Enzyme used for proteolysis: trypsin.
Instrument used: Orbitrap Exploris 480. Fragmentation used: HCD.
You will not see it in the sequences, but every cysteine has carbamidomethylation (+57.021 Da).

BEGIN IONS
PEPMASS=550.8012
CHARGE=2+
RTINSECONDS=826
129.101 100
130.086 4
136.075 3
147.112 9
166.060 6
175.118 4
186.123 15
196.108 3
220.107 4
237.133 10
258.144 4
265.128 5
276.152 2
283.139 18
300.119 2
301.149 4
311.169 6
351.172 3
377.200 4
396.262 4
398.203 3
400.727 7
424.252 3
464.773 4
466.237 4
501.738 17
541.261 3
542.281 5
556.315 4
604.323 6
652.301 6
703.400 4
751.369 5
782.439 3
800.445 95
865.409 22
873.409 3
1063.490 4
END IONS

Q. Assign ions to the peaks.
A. y1-H2O = 129.10; y1-NH3 = 130.09; y1 = 147.11; int GK = 186.12; y2-H2O = 258.14; y2 = 276.15; b3-H2O = 283.14; b3 = 301.15; int PVN = 311.17; y3 = 377.20; b4 = 398.20; y7 2+ = 400.73; int PVNL = 424.25; y8 2+ = 464.77; precursor-NH3 2+ = 542.28; y5 = 604.32; y6 = 703.40; y7-H2O = 782.44; y7 = 800.45

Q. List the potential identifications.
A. DGKPVNLTEK, very strong, 99%

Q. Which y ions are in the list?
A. y1, y2, y3, y5, y6, y7 and y8.

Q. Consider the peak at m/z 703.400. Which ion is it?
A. Identity of m/z 703.400: y6 - the last 6 residues (VNLTEK), charge 1+.

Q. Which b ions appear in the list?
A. b3 and b4.